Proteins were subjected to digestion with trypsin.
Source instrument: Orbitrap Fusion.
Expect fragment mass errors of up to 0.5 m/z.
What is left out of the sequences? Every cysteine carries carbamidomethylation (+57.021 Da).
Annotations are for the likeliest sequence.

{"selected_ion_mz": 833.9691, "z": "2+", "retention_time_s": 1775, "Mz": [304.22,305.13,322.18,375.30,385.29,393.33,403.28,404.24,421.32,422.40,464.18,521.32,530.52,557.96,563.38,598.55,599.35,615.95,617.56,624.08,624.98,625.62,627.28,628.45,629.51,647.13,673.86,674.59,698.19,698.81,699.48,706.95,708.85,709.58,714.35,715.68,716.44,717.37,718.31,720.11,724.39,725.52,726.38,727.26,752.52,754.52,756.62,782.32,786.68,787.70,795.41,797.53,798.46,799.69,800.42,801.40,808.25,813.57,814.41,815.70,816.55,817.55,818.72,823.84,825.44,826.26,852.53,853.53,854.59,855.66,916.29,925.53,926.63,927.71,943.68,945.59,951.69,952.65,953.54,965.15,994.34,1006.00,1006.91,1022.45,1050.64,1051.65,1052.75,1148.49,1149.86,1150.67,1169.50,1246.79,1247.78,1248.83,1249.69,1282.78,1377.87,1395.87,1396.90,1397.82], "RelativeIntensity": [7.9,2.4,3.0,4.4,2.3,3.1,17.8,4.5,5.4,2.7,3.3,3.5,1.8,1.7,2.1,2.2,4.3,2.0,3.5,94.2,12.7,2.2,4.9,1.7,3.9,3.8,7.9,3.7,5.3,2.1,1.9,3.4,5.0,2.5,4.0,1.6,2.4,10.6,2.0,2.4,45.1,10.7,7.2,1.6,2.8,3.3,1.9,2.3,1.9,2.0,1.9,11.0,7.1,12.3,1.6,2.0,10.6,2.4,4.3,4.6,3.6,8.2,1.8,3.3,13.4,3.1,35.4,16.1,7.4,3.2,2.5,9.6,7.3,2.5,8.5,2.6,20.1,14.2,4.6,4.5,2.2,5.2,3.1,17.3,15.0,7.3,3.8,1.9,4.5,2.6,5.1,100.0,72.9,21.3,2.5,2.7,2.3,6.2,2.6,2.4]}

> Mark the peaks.
385.29 (y3 +LPR), 627.28 (y6 +NAG), 724.39 (y7 +P), 852.53 (y8 +Q), 951.69 (y9 +V), 1050.64 (y10 +V), 1149.86 (y11 +V), 1246.79 (y12 +P), 624.08 (y12 2+), 717.37 (y14 2+ +SV), 322.18 (b3 +YAS), 421.32 (b4 +V), 617.56 (b6 +PV), 716.44 (b7 +V), 815.70 (b8 +V), 943.68 (b9 +Q), 1282.78 (b13), 1395.87 (b14 +L), 304.22 (b3-H2O), 403.28 (b4-H2O), 599.35 (b6-H2O), 797.53 (b8-H2O), 925.53 (b9-H2O), 1022.45 (b10-H2O), 1377.87 (b14-H2O), 393.33 (a4), 404.24 (b4-H2O M+1), 628.45 (y6 M+1), 725.52 (y7 M+1), 798.46 (b8-H2O M+1), 853.53 (y8 M+1), 952.65 (y9 M+1), 1051.65 (y10 M+1), 1150.67 (y11 M+1), 1247.78 (y12 M+1), 1396.90 (b14 M+1)

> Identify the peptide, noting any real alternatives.
YASVPVVVQPNAGLPR
P(correct): 99%
Other candidates: none close

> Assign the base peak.
m/z 1246.79 is y12: the last 12 residues (PVVVQPNAGLPR), charge 1+.

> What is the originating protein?
Methionine synthase (PTZ04_04110, A0ABT5UKW4), residues 218 to 233; number of other genes with the same peptide: 2.